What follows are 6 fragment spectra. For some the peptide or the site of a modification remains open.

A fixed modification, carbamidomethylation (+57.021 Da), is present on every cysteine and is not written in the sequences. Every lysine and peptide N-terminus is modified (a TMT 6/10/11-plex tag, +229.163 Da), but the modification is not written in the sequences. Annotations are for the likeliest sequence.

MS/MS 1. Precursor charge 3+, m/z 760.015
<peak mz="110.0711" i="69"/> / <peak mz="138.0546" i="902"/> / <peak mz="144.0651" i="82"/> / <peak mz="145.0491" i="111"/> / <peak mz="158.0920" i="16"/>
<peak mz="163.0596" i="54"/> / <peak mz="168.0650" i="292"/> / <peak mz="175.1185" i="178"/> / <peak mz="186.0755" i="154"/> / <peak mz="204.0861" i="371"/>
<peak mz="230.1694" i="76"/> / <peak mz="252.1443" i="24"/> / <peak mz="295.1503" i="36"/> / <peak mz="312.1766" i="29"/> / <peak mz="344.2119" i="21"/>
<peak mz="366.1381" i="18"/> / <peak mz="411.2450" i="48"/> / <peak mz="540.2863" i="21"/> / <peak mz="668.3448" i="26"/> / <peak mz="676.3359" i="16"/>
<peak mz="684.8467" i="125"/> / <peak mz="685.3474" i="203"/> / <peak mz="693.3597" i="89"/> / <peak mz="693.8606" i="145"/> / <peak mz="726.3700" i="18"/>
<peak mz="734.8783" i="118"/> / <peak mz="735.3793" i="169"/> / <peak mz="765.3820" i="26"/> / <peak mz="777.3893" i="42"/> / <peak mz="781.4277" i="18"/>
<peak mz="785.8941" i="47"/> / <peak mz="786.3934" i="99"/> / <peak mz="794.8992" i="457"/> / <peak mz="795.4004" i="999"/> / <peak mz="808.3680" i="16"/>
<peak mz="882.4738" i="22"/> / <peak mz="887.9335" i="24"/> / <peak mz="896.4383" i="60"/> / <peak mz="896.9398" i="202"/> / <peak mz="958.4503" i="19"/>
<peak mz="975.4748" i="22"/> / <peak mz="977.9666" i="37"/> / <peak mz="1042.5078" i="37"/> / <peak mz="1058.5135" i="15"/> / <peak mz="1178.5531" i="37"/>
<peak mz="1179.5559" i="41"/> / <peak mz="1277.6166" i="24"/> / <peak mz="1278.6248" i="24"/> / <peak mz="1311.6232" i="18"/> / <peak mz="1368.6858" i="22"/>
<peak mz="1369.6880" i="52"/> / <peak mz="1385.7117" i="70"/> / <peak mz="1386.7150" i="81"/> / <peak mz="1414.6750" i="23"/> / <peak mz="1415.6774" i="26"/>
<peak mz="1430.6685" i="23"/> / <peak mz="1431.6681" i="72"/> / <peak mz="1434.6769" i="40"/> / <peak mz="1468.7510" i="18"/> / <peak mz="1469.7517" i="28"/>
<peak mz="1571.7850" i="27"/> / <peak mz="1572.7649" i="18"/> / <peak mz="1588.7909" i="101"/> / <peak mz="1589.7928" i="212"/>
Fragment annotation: y(1) = 175.1185; y(2) = 312.1766; y(3) = 411.2450; y(4) = 540.2863; y(5) = 668.3448; y(6) = 781.4277; y(7) = 882.4738; y(8) = 1042.5078; b(1) = 344.2119; b(6) = 975.4748; y(1)-NH3 = 158.0920; y(2)-NH3 = 295.1503; b(6)-NH3 = 958.4503; HexNAc fragment oxonium = 138.0546; HexNAc fragment oxonium = 144.0651; HexNAc-2H2O oxonium = 168.0650; HexNAc-H2O oxonium = 186.0755; HexNAc oxonium = 204.0861; HexHexNAc oxonium = 366.1381; Y0²⁺ = 693.3597; Y1²⁺ = 794.8992; Y2²⁺ = 896.4383; Y0 = 1385.7117; Y1 = 1588.7909; immonium H = 110.0711; whole tag = 230.1694; Y0²⁺+i = 693.8606; Y0+i = 1386.7150
Peptide candidates:
  N[Glycan:HexNAc2Hex3]CTIQEVHR, probability 0.90
Modifications: an N-glycan of composition HexNAc2Hex3 on N1

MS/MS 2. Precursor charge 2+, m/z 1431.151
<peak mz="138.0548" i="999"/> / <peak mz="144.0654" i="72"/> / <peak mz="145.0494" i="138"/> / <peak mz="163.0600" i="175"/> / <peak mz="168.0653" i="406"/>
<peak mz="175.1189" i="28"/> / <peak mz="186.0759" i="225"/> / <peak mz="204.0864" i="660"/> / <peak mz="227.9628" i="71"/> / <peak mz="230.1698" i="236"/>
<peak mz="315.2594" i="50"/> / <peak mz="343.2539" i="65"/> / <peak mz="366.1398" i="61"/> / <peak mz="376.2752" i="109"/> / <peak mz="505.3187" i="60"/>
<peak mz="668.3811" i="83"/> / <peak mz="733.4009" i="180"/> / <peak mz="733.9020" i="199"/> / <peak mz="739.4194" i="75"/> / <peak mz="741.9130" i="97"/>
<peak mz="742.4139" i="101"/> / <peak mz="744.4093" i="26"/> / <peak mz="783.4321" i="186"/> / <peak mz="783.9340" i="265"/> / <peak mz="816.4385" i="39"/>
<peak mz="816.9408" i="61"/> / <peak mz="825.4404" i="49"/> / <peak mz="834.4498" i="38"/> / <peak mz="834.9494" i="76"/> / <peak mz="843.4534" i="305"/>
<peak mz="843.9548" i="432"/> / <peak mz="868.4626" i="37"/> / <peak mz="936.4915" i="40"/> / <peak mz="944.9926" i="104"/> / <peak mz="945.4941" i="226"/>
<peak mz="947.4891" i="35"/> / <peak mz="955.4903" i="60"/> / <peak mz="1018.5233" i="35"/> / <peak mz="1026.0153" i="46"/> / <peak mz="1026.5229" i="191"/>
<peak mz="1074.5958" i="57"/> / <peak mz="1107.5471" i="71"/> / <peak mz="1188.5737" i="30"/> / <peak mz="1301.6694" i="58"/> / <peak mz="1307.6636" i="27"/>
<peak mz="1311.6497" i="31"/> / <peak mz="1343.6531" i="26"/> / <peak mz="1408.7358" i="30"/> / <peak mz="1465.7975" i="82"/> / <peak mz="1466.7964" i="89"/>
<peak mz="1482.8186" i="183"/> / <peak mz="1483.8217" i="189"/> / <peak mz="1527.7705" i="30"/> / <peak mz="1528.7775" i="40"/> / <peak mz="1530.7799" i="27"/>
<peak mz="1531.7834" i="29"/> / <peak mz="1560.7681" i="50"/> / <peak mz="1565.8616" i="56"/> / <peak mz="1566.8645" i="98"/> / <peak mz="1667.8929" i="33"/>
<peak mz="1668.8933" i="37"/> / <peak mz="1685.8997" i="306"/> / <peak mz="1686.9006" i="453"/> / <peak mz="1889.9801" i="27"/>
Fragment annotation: y(1) = 376.2752; y(2) = 505.3187; y(3) = 668.3811; y(4) = 739.4194; y(5) = 868.4626; y(6) = 955.4903; y(7) = 1026.5229; b(1) = 343.2539; b(5) = 744.4093; b(8) = 1107.5471; a(1) = 315.2594; HexNAc fragment oxonium = 138.0548; HexNAc fragment oxonium = 144.0654; HexNAc-2H2O oxonium = 168.0653; HexNAc-H2O oxonium = 186.0759; HexNAc oxonium = 204.0864; HexHexNAc oxonium = 366.1398; Y0²⁺ = 741.9130; Y1²⁺ = 843.4534; Y2²⁺ = 944.9926; Y3²⁺ = 1026.0153; Y0 = 1482.8186; Y1 = 1685.8997; whole tag = 230.1698; Y0²⁺+i = 742.4139; Y1²⁺+i = 843.9548; Y2²⁺+i = 945.4941; Y0+i = 1483.8217; Y1+i = 1686.9006
Peptide candidates:
  LN[Glycan:HexNAc2Hex6]ASEAYEK, probability 0.90
Modifications: an N-glycan of composition HexNAc2Hex6 on N2

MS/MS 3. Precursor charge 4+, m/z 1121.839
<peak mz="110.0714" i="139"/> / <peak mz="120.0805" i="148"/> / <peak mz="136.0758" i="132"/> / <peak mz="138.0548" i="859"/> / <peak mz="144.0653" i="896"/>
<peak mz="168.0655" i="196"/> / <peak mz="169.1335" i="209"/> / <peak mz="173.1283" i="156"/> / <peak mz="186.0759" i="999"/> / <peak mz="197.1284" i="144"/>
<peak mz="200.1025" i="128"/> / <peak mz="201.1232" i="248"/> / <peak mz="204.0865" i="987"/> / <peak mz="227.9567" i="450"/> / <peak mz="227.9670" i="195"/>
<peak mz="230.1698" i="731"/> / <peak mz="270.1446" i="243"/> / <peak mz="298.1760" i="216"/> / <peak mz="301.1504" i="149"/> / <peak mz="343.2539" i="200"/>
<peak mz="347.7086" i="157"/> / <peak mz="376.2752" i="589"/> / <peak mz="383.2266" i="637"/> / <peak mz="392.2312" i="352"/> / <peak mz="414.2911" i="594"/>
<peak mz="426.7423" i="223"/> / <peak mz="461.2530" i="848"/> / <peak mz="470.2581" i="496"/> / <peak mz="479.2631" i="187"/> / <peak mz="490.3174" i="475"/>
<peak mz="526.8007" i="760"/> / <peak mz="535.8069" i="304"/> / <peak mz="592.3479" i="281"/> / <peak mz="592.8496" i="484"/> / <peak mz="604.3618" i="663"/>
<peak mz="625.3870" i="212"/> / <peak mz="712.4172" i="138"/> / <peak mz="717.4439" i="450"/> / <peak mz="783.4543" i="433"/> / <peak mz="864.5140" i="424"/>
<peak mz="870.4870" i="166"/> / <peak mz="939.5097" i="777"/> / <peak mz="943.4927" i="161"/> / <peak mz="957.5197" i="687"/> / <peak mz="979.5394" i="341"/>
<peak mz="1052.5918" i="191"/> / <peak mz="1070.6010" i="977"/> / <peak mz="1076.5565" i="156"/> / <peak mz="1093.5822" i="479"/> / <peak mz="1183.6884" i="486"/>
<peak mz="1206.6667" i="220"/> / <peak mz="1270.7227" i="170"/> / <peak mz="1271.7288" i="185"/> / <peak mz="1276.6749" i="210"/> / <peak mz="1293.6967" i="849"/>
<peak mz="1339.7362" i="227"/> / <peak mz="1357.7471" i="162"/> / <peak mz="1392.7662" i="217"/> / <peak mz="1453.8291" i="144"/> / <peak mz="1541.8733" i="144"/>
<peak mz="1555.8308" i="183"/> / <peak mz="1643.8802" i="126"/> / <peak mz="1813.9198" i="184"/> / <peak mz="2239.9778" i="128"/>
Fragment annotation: nothing assigned
Peptide candidates: no reliable match

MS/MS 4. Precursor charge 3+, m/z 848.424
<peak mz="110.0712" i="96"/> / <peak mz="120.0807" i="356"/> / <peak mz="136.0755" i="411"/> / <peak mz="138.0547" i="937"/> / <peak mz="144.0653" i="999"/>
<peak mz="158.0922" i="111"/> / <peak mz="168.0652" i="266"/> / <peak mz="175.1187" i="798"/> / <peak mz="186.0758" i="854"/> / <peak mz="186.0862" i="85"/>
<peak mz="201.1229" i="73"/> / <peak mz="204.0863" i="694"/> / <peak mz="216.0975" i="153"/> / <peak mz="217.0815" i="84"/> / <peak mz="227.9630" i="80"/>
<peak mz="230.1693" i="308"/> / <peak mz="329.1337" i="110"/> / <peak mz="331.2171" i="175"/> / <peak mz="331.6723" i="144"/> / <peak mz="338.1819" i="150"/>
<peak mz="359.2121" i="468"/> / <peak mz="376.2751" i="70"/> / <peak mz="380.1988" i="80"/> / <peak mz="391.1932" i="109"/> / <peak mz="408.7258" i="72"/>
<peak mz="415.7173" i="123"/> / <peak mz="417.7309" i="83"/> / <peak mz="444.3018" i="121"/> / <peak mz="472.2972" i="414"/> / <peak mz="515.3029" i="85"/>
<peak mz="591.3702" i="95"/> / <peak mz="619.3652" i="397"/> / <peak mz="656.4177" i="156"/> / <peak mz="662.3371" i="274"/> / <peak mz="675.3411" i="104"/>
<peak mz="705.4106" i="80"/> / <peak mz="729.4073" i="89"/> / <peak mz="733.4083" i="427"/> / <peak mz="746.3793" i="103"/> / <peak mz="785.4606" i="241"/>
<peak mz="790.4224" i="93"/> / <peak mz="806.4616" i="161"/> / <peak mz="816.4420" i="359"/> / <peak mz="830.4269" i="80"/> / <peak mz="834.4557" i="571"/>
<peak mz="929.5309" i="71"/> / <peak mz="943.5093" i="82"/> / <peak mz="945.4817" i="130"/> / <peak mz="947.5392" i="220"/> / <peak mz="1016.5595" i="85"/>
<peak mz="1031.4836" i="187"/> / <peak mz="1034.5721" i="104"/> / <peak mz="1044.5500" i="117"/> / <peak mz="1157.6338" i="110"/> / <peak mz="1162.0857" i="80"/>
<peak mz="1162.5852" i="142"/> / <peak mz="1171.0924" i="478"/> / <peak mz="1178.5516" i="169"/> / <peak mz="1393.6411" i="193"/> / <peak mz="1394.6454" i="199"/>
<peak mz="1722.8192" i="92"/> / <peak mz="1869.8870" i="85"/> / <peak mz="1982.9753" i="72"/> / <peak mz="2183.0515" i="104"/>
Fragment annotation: nothing assigned
Peptide candidates: none found

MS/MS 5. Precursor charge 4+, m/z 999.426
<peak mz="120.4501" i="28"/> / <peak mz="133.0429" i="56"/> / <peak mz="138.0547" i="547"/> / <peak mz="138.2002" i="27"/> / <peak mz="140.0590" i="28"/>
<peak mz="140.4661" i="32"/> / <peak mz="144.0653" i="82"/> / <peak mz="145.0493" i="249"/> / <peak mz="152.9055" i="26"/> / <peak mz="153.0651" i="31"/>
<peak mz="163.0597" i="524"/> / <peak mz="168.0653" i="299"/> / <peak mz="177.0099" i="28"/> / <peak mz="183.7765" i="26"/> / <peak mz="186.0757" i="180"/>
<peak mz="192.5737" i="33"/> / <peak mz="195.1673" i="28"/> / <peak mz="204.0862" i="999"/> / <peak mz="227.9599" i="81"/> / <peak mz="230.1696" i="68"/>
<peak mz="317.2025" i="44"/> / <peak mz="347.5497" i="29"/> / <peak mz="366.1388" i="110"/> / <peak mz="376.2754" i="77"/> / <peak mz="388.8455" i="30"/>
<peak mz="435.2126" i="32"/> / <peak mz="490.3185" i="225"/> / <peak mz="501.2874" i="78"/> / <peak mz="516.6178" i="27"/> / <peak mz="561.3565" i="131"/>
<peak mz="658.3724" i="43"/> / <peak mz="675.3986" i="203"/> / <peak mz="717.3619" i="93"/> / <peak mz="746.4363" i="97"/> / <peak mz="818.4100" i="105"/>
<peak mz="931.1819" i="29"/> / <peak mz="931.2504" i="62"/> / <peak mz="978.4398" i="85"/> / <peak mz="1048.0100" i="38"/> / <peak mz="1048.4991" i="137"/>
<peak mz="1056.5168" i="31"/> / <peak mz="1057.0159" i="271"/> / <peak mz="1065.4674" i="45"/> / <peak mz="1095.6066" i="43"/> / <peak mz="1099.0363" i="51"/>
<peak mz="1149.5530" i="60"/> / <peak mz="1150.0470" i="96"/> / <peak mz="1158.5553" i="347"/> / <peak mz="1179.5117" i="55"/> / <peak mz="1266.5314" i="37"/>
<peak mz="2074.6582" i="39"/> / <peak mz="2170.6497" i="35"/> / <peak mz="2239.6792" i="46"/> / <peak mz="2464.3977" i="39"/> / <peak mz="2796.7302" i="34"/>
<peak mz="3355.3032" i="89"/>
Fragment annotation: y(1) = 376.2754; y(2) = 490.3185; y(3) = 561.3565; y(4) = 675.3986; y(5) = 746.4363; b(1) = 317.2025; b(3) = 501.2874; b(5) = 717.3619; b(6) = 818.4100; b(7) = 978.4398; b(8) = 1065.4674; b(9) = 1179.5117; y(4)-NH3 = 658.3724; HexNAc fragment oxonium = 138.0547; HexNAc fragment oxonium = 144.0653; HexNAc-2H2O oxonium = 168.0653; HexNAc-H2O oxonium = 186.0757; HexNAc oxonium = 204.0862; HexHexNAc oxonium = 366.1388; Y0²⁺ = 1057.0159; Y1²⁺ = 1158.5553; immonium C(cam) = 133.0429; whole tag = 230.1696
Peptide candidates:
  SPSSETCSNSTANANK with an N-glycan of about 1882 Da, composition not settled, probability 0.90

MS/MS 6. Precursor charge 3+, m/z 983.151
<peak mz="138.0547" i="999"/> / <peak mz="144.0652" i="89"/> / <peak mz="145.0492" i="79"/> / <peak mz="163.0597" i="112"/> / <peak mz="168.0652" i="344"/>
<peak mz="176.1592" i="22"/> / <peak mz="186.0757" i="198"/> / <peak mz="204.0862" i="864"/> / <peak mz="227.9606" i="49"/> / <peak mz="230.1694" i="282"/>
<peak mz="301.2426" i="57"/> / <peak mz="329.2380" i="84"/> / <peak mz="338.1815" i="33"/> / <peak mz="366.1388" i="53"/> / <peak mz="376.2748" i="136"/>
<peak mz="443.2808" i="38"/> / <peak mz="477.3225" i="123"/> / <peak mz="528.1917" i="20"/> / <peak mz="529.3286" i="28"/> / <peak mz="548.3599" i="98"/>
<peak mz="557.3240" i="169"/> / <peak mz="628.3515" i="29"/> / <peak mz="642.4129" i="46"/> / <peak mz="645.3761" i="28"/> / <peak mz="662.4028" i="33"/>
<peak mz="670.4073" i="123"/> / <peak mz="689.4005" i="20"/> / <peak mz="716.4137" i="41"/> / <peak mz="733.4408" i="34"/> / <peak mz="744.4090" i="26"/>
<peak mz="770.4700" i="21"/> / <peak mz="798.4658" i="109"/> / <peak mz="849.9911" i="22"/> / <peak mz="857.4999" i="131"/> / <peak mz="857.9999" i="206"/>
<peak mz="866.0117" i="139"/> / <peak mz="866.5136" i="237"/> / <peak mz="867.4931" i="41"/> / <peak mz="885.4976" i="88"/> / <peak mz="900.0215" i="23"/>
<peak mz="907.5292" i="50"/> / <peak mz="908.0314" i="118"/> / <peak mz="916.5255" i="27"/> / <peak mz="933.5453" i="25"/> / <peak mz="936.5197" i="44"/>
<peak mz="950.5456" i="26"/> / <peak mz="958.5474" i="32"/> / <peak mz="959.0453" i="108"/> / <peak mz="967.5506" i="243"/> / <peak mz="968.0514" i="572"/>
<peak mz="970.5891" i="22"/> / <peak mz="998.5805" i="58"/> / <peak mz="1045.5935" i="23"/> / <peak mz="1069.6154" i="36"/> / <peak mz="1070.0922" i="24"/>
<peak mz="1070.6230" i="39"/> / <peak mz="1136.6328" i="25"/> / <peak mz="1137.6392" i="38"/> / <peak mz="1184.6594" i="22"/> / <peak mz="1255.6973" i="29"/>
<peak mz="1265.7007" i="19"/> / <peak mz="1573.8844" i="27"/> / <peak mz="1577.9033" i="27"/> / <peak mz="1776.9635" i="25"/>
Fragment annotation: y(1) = 376.2748; y(2) = 477.3225; y(3) = 548.3599; y(4) = 662.4028; y(5) = 733.4408; b(1) = 329.2380; b(2) = 443.2808; b(3) = 557.3240; b(4) = 670.4073; b(5) = 798.4658; b(6) = 885.4976; b(7) = 998.5805; b(8) = 1069.6154; y(4)-NH3 = 645.3761; y(5)-NH3 = 716.4137; y(7)-NH3 = 916.5255; b(6)-H2O = 867.4931; a(1) = 301.2426; a(3) = 529.3286; a(4) = 642.4129; a(5) = 770.4700; a(6) = 857.4999; a(7) = 970.5891; HexNAc fragment oxonium = 138.0547; HexNAc fragment oxonium = 144.0652; HexNAc-2H2O oxonium = 168.0652; HexNAc-H2O oxonium = 186.0757; HexNAc oxonium = 204.0862; HexHexNAc oxonium = 366.1388; Hex2HexNAc oxonium = 528.1917; Y0²⁺ = 866.0117; Y1²⁺ = 967.5506; whole tag = 230.1694; Y0²⁺+i = 866.5136; b(8)+i = 1070.6230
Peptide candidates:
  VNNLQSIAN[Glycan:HexNAc2Hex5]ATK, probability 0.90
Modifications: an N-glycan of composition HexNAc2Hex5 on N9

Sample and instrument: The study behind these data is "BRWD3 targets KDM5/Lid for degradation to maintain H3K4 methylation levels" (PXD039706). The sample was prepared from Drosophila melanogaster. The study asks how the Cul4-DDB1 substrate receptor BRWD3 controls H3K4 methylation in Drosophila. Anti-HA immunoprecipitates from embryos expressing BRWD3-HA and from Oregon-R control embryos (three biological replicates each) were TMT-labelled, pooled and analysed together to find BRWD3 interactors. Conditions of this sample: material: embryos; time: 18-24 h after egg laying; extract: anti-HA immunoprecipitation; mixed conditions: BRWD3-HA IP and Oregon-R control IP, 3 replicates each. Proteins were proteolysed with trypsin. Acquisition: HCD on Orbitrap Fusion.